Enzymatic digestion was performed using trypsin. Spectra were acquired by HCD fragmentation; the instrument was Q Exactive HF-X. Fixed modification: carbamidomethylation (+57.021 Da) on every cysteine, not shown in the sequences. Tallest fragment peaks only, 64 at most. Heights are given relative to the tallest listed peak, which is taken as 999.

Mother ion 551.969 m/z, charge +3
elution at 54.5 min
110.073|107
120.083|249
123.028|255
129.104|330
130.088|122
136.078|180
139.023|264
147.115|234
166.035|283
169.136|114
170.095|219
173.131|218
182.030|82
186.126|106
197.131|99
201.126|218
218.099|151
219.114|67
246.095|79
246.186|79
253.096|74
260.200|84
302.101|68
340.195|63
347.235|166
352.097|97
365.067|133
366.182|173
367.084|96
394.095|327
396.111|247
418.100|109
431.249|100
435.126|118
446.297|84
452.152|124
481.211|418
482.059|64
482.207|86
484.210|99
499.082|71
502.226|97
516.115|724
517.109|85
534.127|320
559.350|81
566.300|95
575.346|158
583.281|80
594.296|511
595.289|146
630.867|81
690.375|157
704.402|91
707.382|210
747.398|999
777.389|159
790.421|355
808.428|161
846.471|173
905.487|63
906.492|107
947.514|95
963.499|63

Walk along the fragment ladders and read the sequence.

With a charge of 3+, the precursor at m/z 551.969 amounts to 1652.885 Da as a neutral molecule.

Here is the y series, read from the C-terminus and starting from water plus a proton (19.018):
y1 147.115: +128.097 = K
y2 246.186: +99.071 = V
y3 347.235: +101.049 = T
y4 446.297: +99.062 = V
y5 575.346: +129.049 = E
y6 690.375: +115.029 = D
y7 747.398: +57.023 = G
y8 846.471: +99.073 = V
y9 947.514: +101.043 = T
The gap from the last y ion to the whole peptide (MH+) is 706.38, which corresponds to a gap (residues unknown)

b ladder, read from the N-terminal end, beginning with a proton (1.007):
b(n) 366.182: +365.175 = a gap (residues unknown)
b(n) 481.211: +115.029 = D
b(n) 594.296: +113.085 = L/I
b(n) 707.382: +113.086 = L/I
b(n) 808.428: +101.046 = T

From these steps alone: [365.175 Da]DLLTVGDEVTVK. Leu and Ile weigh the same, so both are written L.

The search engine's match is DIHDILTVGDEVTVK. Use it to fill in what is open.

The gap of 365.175 is DIH, calculated 365.170.
The whole peptide comes to 1652.862 Da, against 1652.885 measured.

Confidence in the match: 0.99
Annotation:
y7	747.398
b5	594.296
b4	481.211
b7-H2O	790.421
y1-H2O	129.104
y1	147.115
a2	201.126
b6	707.382
y8	846.471
b3	366.182
y3	347.235
b7	808.428
y5	575.346
y6	690.375
y1-NH3	130.088
imm(H)	110.073
a5	566.300
y9	947.514
y4	446.297
y2	246.186
int GDE	302.101